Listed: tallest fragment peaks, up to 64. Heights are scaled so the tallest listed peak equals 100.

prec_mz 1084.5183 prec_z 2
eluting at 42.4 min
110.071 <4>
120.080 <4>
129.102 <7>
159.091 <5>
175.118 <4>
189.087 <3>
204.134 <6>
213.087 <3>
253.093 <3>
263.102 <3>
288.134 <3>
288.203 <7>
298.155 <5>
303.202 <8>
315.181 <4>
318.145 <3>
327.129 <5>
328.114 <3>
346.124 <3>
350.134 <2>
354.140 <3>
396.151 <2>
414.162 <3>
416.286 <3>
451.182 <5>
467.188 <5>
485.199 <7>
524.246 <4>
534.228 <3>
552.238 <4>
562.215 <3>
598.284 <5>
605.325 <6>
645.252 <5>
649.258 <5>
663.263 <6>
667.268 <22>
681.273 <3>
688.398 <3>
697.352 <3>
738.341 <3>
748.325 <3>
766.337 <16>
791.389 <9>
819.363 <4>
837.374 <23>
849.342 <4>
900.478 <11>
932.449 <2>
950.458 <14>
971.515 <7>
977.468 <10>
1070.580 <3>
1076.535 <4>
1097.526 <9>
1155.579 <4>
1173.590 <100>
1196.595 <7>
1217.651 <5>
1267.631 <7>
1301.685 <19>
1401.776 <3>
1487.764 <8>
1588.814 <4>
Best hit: TSFDETWKPVWGETSEIR
Assignment confidence: very high
Modifications: none; Elemental formula: C98H142N24O32; Calculated mass: 2167.0222 Da; Mass error: -0.1 ppm; Share of listed intensity explained: 49%; Bond coverage: 12 of 17; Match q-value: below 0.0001; Measured neutral mass: 2167.022 Da
Fragment annotation: [(120.080, "immonium F"), (159.091, "immonium W"), (175.118, "y1"), (189.087, "b2"), (263.102, "int(FD)"), (288.134, "int(TW)"), (288.203, "y2"), (315.181, "int(WK)"), (318.145, "b3-18"), (328.114, "int(DET-18)"), (346.124, "int(DET)"), (350.134, "int(SFD)"), (451.182, "b4"), (562.215, "b5-18"), (605.325, "y5"), (663.263, "b6-18"), (681.273, "b6"), (791.389, "y7"), (849.342, "b7-18"), (977.468, "y8"), (1076.535, "y9"), (1155.579, "y10-18"), (1173.590, "y10"), (1301.685, "y11"), (1487.764, "y12"), (1588.814, "y13")]

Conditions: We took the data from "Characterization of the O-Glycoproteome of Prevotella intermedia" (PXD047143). Sample origin: Prevotella intermedia ATCC 25611 = DSM 20706. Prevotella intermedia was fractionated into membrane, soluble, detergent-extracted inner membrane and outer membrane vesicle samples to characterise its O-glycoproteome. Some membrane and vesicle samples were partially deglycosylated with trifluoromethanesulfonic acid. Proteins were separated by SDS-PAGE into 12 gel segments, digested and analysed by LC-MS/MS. Sample conditions: strain: ATCC 25611. Cleaved with trypsin. Spectra from Orbitrap Fusion Lumos.